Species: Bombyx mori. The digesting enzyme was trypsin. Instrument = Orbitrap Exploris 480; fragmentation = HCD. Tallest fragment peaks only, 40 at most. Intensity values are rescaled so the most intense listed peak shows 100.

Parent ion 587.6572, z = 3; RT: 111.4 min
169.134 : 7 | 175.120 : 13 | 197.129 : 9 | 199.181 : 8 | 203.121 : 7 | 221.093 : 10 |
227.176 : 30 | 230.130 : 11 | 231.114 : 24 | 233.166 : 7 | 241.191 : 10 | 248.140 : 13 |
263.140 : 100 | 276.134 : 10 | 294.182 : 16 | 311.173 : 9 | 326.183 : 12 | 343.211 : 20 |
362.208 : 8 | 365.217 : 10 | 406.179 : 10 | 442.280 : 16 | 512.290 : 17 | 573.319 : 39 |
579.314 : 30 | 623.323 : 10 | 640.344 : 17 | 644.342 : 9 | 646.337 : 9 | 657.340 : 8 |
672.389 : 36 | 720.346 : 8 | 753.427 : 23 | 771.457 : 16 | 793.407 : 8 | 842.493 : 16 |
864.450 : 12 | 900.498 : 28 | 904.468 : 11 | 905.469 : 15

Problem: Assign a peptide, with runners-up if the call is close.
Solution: YGLPVNFQAVVMVPAR (confidence 99%)

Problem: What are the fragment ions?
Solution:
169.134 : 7 [unassigned] | 175.120 : 13 [y1] | 197.129 : 9 [unassigned] | 199.181 : 8 [unassigned] | 203.121 : 7 [unassigned] | 221.093 : 10 [b2] |
227.176 : 30 [unassigned] | 230.130 : 11 [unassigned] | 231.114 : 24 [unassigned] | 233.166 : 7 [unassigned] | 241.191 : 10 [unassigned] | 248.140 : 13 [unassigned] |
263.140 : 100 [unassigned] | 276.134 : 10 [unassigned] | 294.182 : 16 [unassigned] | 311.173 : 9 [internal PVN] | 326.183 : 12 [y3-NH3] | 343.211 : 20 [y3] |
362.208 : 8 [unassigned] | 365.217 : 10 [unassigned] | 406.179 : 10 [unassigned] | 442.280 : 16 [y4] | 512.290 : 17 [b5-H2O] | 573.319 : 39 [y5] |
579.314 : 30 [unassigned] | 623.323 : 10 [unassigned] | 640.344 : 17 [unassigned] | 644.342 : 9 [b6] | 646.337 : 9 [unassigned] | 657.340 : 8 [internal PVNFQA] |
672.389 : 36 [y6] | 720.346 : 8 [unassigned] | 753.427 : 23 [unassigned] | 771.457 : 16 [y7] | 793.407 : 8 [unassigned] | 842.493 : 16 [y8] |
864.450 : 12 [unassigned] | 900.498 : 28 [unassigned] | 904.468 : 11 [unassigned] | 905.469 : 15 [unassigned]
Likely interfering peptide: QFFLQFAFK (2+), giving b2 276.134, y2 294.182, y3 365.217, y5 640.344, y6 753.427, y7 900.498